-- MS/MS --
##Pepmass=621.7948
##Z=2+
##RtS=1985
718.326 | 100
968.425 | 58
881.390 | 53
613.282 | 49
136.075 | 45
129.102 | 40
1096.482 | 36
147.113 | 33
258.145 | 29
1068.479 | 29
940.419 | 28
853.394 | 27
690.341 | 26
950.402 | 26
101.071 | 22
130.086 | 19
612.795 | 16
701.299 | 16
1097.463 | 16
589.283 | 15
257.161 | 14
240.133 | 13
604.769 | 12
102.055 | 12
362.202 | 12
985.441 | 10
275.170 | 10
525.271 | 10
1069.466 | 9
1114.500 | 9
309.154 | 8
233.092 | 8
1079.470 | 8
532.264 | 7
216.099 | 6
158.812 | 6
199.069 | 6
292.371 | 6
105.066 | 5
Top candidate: RFNNGEYSQK
Estimated probability: 99%
Formula: C53H79N17O18; Intensity explained: 82%; Bonds covered: 6 of 9; Organism: Saccharomyces cerevisiae; Measured neutral mass: 1241.575 Da; Order taken from the database: R1-N4
Assignments:
147.113	y1
275.170	y2
362.202	y3
525.271	y4
532.264	b4
589.283	b5
718.326	b6
881.390	b7
968.425	b8
1096.482	b9
129.102	y1-H2O
130.086	y1-NH3
257.161	y2-H2O
258.145	y2-NH3
1068.479	y9-H2O
1069.466	y9-NH3
701.299	b6-NH3
950.402	b8-H2O
1079.470	b9-NH3
853.394	a7
612.795	precursor-H2O^2+
613.282	precursor-NH3^2+
216.099	SQ internal
101.071	imm Q
102.055	imm E
136.075	imm Y

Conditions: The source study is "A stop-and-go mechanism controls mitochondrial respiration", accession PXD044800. Material from Saccharomyces cerevisiae was analysed. Sample details: material: mitochondria. Protease: trypsin. The peptides were measured on Orbitrap Exploris 480.